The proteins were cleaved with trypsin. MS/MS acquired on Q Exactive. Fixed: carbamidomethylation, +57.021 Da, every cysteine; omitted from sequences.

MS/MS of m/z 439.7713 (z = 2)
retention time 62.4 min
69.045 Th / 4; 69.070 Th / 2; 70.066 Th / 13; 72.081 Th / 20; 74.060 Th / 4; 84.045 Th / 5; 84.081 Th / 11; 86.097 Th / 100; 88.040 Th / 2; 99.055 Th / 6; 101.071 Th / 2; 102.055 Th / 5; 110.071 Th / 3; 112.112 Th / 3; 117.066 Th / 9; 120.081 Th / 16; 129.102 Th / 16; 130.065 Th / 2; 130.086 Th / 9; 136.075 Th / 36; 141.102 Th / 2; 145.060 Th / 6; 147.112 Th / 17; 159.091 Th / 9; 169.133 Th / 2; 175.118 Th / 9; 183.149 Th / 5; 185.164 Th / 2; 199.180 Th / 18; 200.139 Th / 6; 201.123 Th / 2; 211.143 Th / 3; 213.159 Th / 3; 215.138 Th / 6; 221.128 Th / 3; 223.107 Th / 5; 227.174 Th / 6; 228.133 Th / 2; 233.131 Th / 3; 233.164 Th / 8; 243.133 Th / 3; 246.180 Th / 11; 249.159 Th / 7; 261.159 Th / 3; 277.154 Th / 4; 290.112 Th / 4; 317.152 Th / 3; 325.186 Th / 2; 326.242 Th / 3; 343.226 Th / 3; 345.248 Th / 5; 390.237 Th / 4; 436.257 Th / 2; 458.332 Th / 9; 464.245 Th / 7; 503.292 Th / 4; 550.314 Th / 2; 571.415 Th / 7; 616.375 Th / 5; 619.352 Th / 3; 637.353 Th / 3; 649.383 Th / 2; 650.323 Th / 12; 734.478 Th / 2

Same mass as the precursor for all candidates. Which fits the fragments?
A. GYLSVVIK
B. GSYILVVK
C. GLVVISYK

Candidate B.

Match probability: 0.99
Peak assignments:
- 147.112: y1
- 246.180: y2
- 345.248: y3
- 458.332: y4
- 571.415: y5
- 734.478: y6
- 145.060: b2
- 129.102: y1-H2O
- 130.086: y1-NH3
- 290.112: b3-H2O
- 117.066: a2
- 185.164: internal LV-CO
- 199.180: internal IL-CO
- 213.159: internal LV
- 227.174: internal IL
- 249.159: internal YI-CO
- 277.154: internal YI
- 326.242: internal ILV
- 390.237: internal YIL
- 72.081: imm V
- 84.081: imm K-NH3
- 86.097: imm L/I
- 136.075: imm Y